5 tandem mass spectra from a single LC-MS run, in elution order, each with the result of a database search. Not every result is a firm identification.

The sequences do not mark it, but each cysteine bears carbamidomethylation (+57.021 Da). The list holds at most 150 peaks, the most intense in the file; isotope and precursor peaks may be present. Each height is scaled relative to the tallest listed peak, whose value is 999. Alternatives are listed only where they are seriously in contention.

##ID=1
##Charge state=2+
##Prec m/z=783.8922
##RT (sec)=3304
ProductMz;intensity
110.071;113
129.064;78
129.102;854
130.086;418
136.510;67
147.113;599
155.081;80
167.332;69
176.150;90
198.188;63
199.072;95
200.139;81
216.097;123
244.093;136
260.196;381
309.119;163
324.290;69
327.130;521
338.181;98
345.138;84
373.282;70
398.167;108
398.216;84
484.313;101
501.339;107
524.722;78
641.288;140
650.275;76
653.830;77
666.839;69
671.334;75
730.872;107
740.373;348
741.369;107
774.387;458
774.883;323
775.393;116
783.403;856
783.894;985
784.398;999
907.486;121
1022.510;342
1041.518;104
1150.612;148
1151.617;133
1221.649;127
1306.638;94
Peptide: ESQAKDQYDQILK selected as M+1 (prob. 0.99)
Identified fragments: 129.102 [y1-H2O] | 130.086 [y1-NH3] | 147.113 [y1] | 199.072 [b2-H2O] | 200.139 [internal-AK] | 216.097 [internal-SQ] | 244.093 [internal-DQ] | 260.196 [y2] | 327.130 [b3-H2O] | 345.138 [b3] | 373.282 [y3] | 398.167 [b4-H2O] | 484.313 [y4-NH3] | 501.339 [y4] | 524.722 [b9-NH3^2+] | 641.288 [b6-H2O] | 666.839 [y11-NH3^2+] | 774.387 [prec-H2O^2+] | 774.883 [prec-H2O^2+ 13C] | 907.486 [y7] | 1022.510 [y8] | 1150.612 [y9] | 1151.617 [y9 13C] | 1221.649 [y10]

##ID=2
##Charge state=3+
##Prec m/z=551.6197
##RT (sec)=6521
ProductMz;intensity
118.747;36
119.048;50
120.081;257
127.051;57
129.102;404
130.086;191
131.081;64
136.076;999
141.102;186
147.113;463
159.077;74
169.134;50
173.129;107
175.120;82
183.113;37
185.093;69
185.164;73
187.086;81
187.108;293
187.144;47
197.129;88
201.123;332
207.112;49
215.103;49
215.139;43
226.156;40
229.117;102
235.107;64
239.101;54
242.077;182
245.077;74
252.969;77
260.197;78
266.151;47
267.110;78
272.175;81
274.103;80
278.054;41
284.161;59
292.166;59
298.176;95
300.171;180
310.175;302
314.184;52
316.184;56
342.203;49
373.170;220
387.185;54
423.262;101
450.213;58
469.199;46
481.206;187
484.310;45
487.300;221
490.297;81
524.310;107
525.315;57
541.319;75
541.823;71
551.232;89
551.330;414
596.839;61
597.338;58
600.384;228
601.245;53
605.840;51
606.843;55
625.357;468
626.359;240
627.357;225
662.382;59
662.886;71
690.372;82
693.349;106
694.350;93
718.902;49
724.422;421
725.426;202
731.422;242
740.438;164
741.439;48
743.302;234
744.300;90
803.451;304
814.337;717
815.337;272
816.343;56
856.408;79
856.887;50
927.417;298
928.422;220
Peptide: DVEHFDALVTTLYK selected as M+2 (prob. 0.99)
Identified fragments: 120.081 [Imm-F] | 129.102 [y1-H2O] | 130.086 [y1-NH3] | 136.076 [Imm-Y] | 147.113 [y1] | 173.129 [internal-VT-CO] | 183.113 [internal-VT-H2O] | 187.108 [a2] | 187.144 [internal-TL-CO] | 197.129 [internal-TL-H2O] | 201.123 [internal-VT] | 215.103 [b2] | 215.139 [internal-TL] | 229.117 [internal-VE] | 267.110 [internal-EH] | 292.166 [y2-H2O] | 310.175 [y2] | 423.262 [y3] | 481.206 [b4] | 524.310 [y4] | 525.315 [y4 13C] | 625.357 [y5] | 626.359 [y5 13C] | 627.357 [y5 13C2] | 724.422 [y6] | 725.426 [y6 13C] | 743.302 [b6] | 744.300 [b6 13C] | 814.337 [b7] | 815.337 [b7 13C] | 816.343 [b7 13C2] | 927.417 [b8] | 928.422 [b8 13C]

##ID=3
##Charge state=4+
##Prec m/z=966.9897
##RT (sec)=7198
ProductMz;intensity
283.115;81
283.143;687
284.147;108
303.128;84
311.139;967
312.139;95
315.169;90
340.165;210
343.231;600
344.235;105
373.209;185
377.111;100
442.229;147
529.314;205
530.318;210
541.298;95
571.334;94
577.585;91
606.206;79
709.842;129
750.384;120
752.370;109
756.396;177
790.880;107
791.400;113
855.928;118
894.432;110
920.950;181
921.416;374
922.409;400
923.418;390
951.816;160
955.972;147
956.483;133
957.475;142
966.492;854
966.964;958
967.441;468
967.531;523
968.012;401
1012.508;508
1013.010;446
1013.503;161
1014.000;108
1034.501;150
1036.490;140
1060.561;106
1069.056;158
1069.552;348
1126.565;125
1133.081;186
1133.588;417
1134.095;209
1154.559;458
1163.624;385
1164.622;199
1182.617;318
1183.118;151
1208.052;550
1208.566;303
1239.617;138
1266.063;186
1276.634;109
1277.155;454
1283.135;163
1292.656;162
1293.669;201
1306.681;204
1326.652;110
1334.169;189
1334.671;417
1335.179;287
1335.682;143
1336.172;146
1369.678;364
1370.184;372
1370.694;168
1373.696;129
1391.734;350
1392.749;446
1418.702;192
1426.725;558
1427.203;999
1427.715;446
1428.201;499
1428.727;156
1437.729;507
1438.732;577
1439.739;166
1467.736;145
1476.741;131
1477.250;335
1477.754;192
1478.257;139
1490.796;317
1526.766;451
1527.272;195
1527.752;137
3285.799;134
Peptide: YFVSSGAVTVNADSTVQILAEEAHPLDRFDVQAANK selected as M+2 (prob. 0.75); alternatively YFVSSGAVTVN[+0.9840]ADSTVQILAEEAHPLDRFDVQAANK selected as M+1 (prob. 0.15)
The extra dalton could be deamidation or an isotope peak.
Identified fragments (best match): 283.143 [a2] | 284.147 [a2 13C] | 303.128 [internal-SSGA] | 311.139 [b2] | 312.139 [b2 13C] | 315.169 [y3-NH3] | 791.400 [y14^2+] | 855.928 [y15^2+] | 894.432 [b9-H2O] | 955.972 [y17^2+] | 1012.508 [y18^2+] | 1013.010 [y18^2+ 13C] | 1069.056 [y19^2+] | 1069.552 [y19^2+ 13C] | 1133.081 [y20^2+] | 1133.588 [y20^2+ 13C] | 1134.095 [y20^2+ 13C2] | 1182.617 [y21^2+] | 1183.118 [y21^2+ 13C] | 1239.617 [b35^3+] | 1276.634 [y23^2+] | 1334.169 [y24^2+] | 1334.671 [y24^2+ 13C] | 1335.179 [y24^2+ 13C2] | 1335.682 [y24^2+ 13C3] | 1369.678 [y25^2+] | 1370.184 [y25^2+ 13C] | 1370.694 [y25^2+ 13C2] | 1373.696 [y12] | 1426.725 [y26^2+] | 1467.736 [y27-NH3^2+] | 1477.250 [b28-H2O^2+] | 1477.754 [b28-H2O^2+ 13C] | 1478.257 [b28-H2O^2+ 13C2] | 1526.766 [y28^2+] | 1527.272 [y28^2+ 13C]

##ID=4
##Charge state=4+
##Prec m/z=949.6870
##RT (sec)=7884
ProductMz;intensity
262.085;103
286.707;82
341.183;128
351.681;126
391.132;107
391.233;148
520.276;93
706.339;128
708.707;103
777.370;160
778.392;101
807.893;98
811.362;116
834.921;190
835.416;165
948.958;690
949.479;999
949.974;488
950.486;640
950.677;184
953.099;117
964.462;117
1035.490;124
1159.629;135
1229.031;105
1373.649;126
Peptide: CTECDGVVKPDIGFFGDPMPDKFYQLAAEDFPK selected as M+2 (prob. 0.60); alternatively anything else (prob. 0.40)
Identified fragments: 262.085 [b2] | 341.183 [internal-KPD] | 391.132 [b3] | 391.233 [y3] | 706.339 [y6] | 777.370 [y7] | 834.921 [y14^2+] | 835.416 [y14^2+ 13C]

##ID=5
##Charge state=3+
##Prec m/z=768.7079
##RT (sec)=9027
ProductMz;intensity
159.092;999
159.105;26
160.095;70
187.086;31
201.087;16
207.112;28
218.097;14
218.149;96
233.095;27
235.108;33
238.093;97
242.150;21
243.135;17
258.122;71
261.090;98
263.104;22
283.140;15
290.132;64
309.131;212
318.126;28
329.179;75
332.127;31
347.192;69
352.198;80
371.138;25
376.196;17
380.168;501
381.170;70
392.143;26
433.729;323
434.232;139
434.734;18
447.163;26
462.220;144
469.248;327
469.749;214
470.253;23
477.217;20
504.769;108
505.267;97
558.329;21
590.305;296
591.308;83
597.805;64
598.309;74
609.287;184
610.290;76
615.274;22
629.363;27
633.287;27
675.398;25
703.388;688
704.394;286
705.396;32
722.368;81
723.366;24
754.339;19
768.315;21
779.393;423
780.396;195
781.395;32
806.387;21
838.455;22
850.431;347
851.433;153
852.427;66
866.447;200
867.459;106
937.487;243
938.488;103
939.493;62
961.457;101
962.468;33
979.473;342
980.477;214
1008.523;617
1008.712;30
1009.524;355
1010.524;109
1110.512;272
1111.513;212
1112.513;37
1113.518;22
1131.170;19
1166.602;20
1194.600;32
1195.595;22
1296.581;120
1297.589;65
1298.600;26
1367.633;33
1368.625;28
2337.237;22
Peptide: [+43.0058]-GHAAPILYAAWMEAGLFDEAK (prob. 0.85); alternatively anything else (prob. 0.15)
Identified fragments: 159.092 [Imm-W] | 160.095 [Imm-W 13C] | 201.087 [internal-EA] | 207.112 [internal-YA-CO] | 218.149 [y2] | 233.095 [internal-ME-CO] | 235.108 [internal-YA] | 238.093 [b2] | 242.150 [internal-AGL] | 258.122 [internal-AW] | 261.090 [internal-ME] | 263.104 [internal-FD] | 290.132 [internal-WM-CO] | 309.131 [b3] | 318.126 [internal-WM] | 329.179 [y3-H2O] | 332.127 [internal-MEA] | 347.192 [y3] | 352.198 [b7^2+] | 380.168 [b4] | 381.170 [b4 13C] | 392.143 [internal-FDE] | 433.729 [b8^2+] | 434.232 [b8^2+ 13C] | 434.734 [b8^2+ 13C2] | 462.220 [y4] | 469.248 [b9^2+] | 469.749 [b9^2+ 13C] | 470.253 [b9^2+ 13C2] | 477.217 [b5] | 504.769 [b10^2+] | 505.267 [b10^2+ 13C] | 558.329 [internal-PILYA] | 590.305 [b6] | 591.308 [b6 13C] | 597.805 [b11^2+] | 598.309 [b11^2+ 13C] | 609.287 [y5] | 610.290 [y5 13C] | 629.363 [internal-PILYAA] | 703.388 [b7] | 704.394 [b7 13C] | 705.396 [b7 13C2] | 722.368 [y6] | 723.366 [y6 13C] | 779.393 [y7] | 780.396 [y7 13C] | 781.395 [y7 13C2] | 838.455 [a8] | 850.431 [y8] | 851.433 [y8 13C] | 866.447 [b8] | 937.487 [b9] | 938.488 [b9 13C] | 939.493 [b9 13C2] | 961.457 [y9-H2O] | 962.468 [y9-H2O 13C] | 979.473 [y9] | 980.477 [y9 13C] | 1008.523 [b10] | 1009.524 [b10 13C] | 1010.524 [b10 13C2] | 1110.512 [y10] | 1111.513 [y10 13C] | 1112.513 [y10 13C2] | 1113.518 [y10 13C3] | 1166.602 [a11] | 1194.600 [b11] | 1195.595 [b11 13C] | 1296.581 [y11] | 1297.589 [y11 13C] | 1298.600 [y11 13C2] | 1367.633 [y12] | 1368.625 [y12 13C]

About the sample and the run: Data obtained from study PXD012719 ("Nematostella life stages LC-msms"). The analysed material came from Nematostella vectensis. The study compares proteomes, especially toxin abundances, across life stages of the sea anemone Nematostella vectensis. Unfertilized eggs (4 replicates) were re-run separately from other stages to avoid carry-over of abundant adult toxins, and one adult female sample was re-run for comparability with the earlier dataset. The digest was prepared with trypsin. Measured on Q Exactive (HCD).